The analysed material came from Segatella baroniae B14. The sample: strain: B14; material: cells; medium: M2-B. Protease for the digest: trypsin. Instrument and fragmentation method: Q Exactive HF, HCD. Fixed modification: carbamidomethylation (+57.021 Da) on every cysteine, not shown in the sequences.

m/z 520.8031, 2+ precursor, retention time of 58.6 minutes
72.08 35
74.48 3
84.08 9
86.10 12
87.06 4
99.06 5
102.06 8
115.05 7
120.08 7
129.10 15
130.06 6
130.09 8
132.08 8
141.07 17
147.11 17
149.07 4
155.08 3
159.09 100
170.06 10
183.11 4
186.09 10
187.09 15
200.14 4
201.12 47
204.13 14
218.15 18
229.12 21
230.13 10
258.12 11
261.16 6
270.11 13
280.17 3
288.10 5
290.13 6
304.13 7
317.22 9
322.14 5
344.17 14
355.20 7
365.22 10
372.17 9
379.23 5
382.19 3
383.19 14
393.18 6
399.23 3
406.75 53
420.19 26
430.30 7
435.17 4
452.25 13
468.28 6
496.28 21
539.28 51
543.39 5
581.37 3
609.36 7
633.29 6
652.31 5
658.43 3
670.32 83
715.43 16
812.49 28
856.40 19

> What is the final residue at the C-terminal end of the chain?
It is lysine (K).

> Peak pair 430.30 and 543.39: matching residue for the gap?
They sit 113.09 apart, and that matches leucine or isoleucine (L/I) (residue mass 113.08).

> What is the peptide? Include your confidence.
VEPGDILIGK
Confidence in the match: 99%

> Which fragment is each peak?
imm V = 72.08, imm K-NH3 = 84.08, imm L/I = 86.10, imm E = 102.06, y1-H2O = 129.10, y1-NH3 = 130.09, y1 = 147.11, a2 = 201.12, y2 = 204.13, b2 = 229.12, internal PGD = 270.11, y3 = 317.22, a4 = 355.20, b4 = 383.19, internal GDIL = 399.23, y8++ = 406.75, y4 = 430.30, internal PGDIL = 496.28, y5 = 543.39, internal PGDILI = 609.36, y7 = 715.43, y8 = 812.49
Further peaks fit a co-eluting peptide: GGAWMSSFAK, charge 2, m/z 521.24; its peaks: b2 = 115.05, b3 = 186.09, y2 = 218.15, y3 = 365.22, b4 = 372.17, y4 = 452.25, y5 = 539.28, y6 = 670.32, y7 = 856.40